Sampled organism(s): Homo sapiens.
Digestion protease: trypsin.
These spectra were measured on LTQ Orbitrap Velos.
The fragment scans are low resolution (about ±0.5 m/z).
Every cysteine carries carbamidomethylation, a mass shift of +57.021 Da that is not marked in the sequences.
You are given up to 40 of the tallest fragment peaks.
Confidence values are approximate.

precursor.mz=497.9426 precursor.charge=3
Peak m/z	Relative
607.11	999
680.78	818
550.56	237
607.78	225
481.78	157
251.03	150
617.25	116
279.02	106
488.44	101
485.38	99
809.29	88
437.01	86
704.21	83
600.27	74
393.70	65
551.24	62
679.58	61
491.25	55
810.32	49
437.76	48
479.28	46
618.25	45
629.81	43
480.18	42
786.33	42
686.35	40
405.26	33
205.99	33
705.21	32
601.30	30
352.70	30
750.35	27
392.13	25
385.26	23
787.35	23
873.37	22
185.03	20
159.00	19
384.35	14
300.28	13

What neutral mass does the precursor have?
1490.806 Da, from (m/z − 1.00728) × 3.

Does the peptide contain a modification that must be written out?
Yes, specifically a SILAC label on K12 and a SILAC label on K13.

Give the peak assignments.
[(384.35, "y3 +TK(+4)K(+4)"), (485.38, "y4 +T"), (600.27, "y5 +D"), (786.33, "y6 +W"), (393.70, "y6²⁺"), (873.37, "y7 +S"), (437.01, "y7²⁺"), (550.56, "y10²⁺ +GGL"), (607.11, "y11²⁺ +I"), (680.78, "y12²⁺ +F"), (279.02, "b2 +MF"), (392.13, "b3 +I"), (251.03, "a2"), (159.00, "W immonium"), (787.35, "y6 iso1")]

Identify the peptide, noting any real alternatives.
MFIGGLSWDTTK(+4)K(+4)
Conf.: 0.99
Could also be: n/a

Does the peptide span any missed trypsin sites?
Zero missed sites.

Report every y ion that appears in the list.
y3, y4, y5, y6, y7, y10, y11 and y12.

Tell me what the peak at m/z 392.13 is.
m/z 392.13 is assigned as b3, that is, the first 3 residues (MFI), charge 1+.

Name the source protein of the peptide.
Heterogeneous nuclear ribonucleoprotein D0 (HNRNPD, Q14103), residues 99 to 111.